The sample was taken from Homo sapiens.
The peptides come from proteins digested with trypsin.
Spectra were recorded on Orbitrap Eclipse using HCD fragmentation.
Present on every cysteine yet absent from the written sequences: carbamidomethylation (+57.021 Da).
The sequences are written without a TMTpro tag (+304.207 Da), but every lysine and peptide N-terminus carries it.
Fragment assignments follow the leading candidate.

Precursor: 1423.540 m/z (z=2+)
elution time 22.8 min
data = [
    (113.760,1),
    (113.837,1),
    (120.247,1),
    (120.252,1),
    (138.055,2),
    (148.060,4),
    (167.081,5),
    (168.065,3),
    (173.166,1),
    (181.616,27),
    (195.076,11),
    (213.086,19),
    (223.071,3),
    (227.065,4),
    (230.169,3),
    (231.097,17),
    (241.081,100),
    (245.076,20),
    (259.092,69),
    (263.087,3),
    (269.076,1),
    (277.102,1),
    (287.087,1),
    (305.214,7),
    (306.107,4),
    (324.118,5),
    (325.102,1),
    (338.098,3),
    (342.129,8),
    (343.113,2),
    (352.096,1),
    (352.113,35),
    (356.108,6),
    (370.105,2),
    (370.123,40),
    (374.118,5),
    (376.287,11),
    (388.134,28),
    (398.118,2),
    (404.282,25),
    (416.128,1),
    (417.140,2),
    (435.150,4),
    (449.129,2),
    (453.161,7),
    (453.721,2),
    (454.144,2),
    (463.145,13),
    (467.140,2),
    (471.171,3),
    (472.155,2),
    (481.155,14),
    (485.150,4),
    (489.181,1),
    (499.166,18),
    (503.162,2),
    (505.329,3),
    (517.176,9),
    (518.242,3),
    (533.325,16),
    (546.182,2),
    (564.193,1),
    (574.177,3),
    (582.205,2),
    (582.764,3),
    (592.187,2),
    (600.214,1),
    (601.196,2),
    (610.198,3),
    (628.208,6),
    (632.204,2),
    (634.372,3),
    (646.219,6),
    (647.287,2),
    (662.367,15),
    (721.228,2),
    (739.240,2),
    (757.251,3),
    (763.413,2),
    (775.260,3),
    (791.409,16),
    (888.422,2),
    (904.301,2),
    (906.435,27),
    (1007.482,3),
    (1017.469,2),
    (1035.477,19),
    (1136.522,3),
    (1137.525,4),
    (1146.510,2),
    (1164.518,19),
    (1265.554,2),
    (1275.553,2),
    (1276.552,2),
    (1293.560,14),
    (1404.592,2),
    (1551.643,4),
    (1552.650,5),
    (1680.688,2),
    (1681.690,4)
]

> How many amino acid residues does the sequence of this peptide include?
Peptide length = 20 residues.

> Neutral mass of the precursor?
2845.065 Da. Working: subtract the proton mass 1.00728 from the m/z, then multiply by 2.

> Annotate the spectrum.
y2-H2O+ = 245.076, y2+ = 263.087, cleaved tag = 305.214, internal EEE-H2O = 370.123, y3-H2O+ = 374.118, a1+ = 376.287, internal EEE = 388.134, b1+ = 404.282, y4-H2O+ = 503.162, a2+ = 505.329, internal EEEE = 517.176, b2+ = 533.325, y5-H2O+ = 632.204, a3+ = 634.372, b3+ = 662.367, a4+ = 763.413, b4+ = 791.409, b5-H2O+ = 888.422, b5+ = 906.435, a6+ = 1007.482, b6-H2O+ = 1017.469, b6+ = 1035.477, a7+ = 1136.522, a7+ isotope = 1137.525, b7-H2O+ = 1146.510, b7+ = 1164.518, b8-H2O+ = 1275.553, b8-H2O+ isotope = 1276.552, b8+ = 1293.560, b9-H2O+ = 1404.592, b10+ = 1551.643, b10+ isotope = 1552.650, b11+ = 1680.688, b11+ isotope = 1681.690

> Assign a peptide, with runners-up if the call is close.
VEEEDEEEEEEEEEEEEEED
Confidence: 99%
Not ruled out: nothing close

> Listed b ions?
b1, b2, b3, b4, b5, b6, b7, b8, b10 and b11.